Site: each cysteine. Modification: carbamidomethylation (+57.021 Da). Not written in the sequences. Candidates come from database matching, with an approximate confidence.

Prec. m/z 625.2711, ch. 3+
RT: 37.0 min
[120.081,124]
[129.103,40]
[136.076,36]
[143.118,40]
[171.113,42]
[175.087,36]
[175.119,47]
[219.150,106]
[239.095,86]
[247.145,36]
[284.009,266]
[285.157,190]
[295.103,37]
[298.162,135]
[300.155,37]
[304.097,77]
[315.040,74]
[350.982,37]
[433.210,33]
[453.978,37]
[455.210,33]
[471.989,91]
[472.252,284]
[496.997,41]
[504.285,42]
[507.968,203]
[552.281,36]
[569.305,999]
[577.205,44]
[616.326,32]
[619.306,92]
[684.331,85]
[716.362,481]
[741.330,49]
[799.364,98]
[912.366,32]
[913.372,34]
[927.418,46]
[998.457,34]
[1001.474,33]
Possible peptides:
- GDM(ox)AWGLEAQDDPPAER (0.98)
Modifications: oxidation on M3; Precursor error: -1.8 ppm; Explained intensity: 47%; From protein: Zinc finger protein 19 (ZNF19, P17023); Neutral mass: 1872.791 Da; Residues whose order the peaks leave open: G1-W5, G6-E8, P14-E16
Fragment assignments: 175.119 (y1 +R), 472.252 (y4 +PAE), 569.305 (y5 +P), 285.157 (y5²⁺), 684.331 (y6 +D), 799.364 (y7 +D), 927.418 (y8 +Q), 998.457 (y9 +A), 577.205 (b5), 552.281 (y5-NH3), 455.210 (y8-H2O²⁺), 143.118 (int. GL-CO), 171.113 (int. GL), 300.155 (int. GLE)

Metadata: The biological source of the sample is Homo sapiens. The digest was prepared with trypsin. The data were collected using HCD fragmentation.